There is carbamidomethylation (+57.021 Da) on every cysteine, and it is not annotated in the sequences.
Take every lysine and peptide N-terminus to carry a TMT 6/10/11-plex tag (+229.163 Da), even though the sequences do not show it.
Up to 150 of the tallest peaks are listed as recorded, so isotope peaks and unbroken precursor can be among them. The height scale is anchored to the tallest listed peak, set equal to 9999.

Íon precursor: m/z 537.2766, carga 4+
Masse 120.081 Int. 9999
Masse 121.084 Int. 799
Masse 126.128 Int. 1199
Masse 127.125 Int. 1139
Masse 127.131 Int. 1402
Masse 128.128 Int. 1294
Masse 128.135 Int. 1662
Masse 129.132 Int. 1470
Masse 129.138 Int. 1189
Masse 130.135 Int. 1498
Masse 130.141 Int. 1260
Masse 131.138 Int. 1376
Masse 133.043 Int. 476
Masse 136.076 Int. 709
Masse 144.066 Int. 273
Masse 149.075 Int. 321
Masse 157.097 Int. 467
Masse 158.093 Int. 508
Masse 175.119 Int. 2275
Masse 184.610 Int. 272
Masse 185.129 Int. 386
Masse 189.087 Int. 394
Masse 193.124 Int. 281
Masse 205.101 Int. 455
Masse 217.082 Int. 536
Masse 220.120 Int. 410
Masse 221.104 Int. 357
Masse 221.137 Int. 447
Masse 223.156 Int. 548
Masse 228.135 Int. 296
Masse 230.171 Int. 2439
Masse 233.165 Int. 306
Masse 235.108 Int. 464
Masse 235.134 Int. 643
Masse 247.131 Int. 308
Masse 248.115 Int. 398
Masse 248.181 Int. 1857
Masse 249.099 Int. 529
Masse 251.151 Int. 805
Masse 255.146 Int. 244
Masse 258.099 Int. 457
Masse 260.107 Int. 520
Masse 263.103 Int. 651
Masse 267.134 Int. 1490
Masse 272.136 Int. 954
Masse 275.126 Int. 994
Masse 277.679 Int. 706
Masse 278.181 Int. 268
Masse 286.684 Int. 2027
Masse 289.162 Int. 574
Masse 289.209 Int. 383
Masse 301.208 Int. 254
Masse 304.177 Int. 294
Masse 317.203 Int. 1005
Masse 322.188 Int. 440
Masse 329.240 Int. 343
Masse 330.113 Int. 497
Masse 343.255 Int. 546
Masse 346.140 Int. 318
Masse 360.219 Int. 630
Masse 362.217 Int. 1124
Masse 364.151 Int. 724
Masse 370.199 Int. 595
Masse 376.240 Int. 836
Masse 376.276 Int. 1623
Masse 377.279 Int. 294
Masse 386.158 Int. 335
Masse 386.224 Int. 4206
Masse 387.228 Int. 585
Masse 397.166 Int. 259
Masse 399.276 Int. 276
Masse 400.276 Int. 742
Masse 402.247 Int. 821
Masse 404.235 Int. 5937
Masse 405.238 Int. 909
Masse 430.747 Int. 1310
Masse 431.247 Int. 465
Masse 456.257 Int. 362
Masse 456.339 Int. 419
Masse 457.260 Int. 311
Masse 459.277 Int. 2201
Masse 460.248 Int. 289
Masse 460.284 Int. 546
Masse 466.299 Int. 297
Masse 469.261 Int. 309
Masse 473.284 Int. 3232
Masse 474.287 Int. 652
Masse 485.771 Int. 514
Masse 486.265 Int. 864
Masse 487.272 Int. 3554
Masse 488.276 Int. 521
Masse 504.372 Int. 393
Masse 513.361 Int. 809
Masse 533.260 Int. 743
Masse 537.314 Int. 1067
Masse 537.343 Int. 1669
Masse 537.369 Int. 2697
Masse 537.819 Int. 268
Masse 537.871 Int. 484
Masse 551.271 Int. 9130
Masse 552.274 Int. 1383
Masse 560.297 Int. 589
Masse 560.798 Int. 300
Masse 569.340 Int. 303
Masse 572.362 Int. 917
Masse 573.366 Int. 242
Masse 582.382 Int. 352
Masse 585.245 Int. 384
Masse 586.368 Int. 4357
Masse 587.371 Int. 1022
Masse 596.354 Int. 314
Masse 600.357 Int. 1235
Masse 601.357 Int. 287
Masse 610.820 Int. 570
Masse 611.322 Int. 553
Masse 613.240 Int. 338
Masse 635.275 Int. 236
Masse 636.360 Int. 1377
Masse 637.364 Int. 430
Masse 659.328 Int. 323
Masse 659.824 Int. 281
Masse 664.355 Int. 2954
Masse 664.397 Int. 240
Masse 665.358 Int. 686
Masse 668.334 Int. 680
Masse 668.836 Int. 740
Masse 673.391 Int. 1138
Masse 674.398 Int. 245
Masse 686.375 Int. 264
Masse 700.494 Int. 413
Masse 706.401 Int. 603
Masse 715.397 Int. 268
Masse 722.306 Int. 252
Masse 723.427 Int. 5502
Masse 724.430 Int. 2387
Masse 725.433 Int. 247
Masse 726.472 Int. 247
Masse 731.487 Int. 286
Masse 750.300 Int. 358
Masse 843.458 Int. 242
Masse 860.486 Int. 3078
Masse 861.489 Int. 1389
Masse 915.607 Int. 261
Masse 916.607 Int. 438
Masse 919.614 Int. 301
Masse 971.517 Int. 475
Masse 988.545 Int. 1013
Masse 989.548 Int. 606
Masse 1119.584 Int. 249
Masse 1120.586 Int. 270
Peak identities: 175.119: y1 | 289.162: y2 | 402.247: y3 | 473.284: y4 | 586.368: y5 | 723.427: y6 | 362.217: y6 2+ | 860.486: y7 | 430.747: y7 2+ | 988.545: y8 | 1119.584: y9 | 560.297: y9 2+ | 610.820: y10 2+ | 668.334: y11 2+ | 317.203: b1 | 404.235: b2 | 551.271: b3 | 664.355: b4 | 158.093: y1-NH3 | 272.136: y2-NH3 | 456.257: y4-NH3 | 569.340: y5-NH3 | 706.401: y6-NH3 | 843.458: y7-NH3 | 971.517: y8-NH3 | 486.265: y8-NH3 2+ | 659.328: y11-H2O 2+ | 386.224: b2-H2O | 487.272: b3-CH4SO | 533.260: b3-H2O | 600.357: b4-CH4SO | 289.209: a1 | 376.240: a2 | 636.360: a4 | 185.129: int. LA | 189.087: int. DT-CO | 217.082: int. DT | 223.156: int. HL-CO | 228.135: int. LN | 235.108: int. FD-CO | 247.131: int. HH-CO | 251.151: int. HL | 260.107: int. MQ | 263.103: int. FD | 275.126: int. HH | 322.188: int. HLA | 346.140: int. FDT-H2O | 364.151: int. FDT | 397.166: int. MQH | 120.081: immonium F | 230.171: cleaved tag | 126.128: reporter | 127.125: reporter | 127.131: reporter | 128.128: reporter | 128.135: reporter | 129.132: reporter | 129.138: reporter | 130.135: reporter | 130.141: reporter | 131.138: reporter | 121.084: immonium F 13C | 387.228: b2-H2O 13C | 405.238: b2 13C | 431.247: y7 2+ 13C | 474.287: y4 13C | 488.276: b3-CH4SO 13C | 552.274: b3 13C | 560.798: y9 2+ 13C | 587.371: y5 13C | 601.357: b4-CH4SO 13C | 611.322: y10 2+ 13C | 637.364: a4 13C | 659.824: y11-H2O 2+ 13C | 665.358: b4 13C | 668.836: y11 2+ 13C | 724.430: y6 13C | 725.433: y6 13C2 | 861.489: y7 13C | 989.548: y8 13C | 1120.586: y9 13C
Rank 1: SSM(ox)LFDTMQHHLALNR (prob. 99%)
Modifications: oxidation on M3; Formula: C89[13C]4H149N26[15N]O27S2; Monoisotopic mass: 2145.0662 Da; Precursor error: +5.2 ppm; Matched intensity: 73%; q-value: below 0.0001; Order not shown by the fragments: none

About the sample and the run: The sample was sourced from Mus musculus. Conditions of this sample: material: spinal cord, Triton X-100 insoluble fraction; extract: 0.5% Triton X-100 insoluble fraction. The digesting enzyme was trypsin. Acquisition instrument: Orbitrap Fusion Lumos.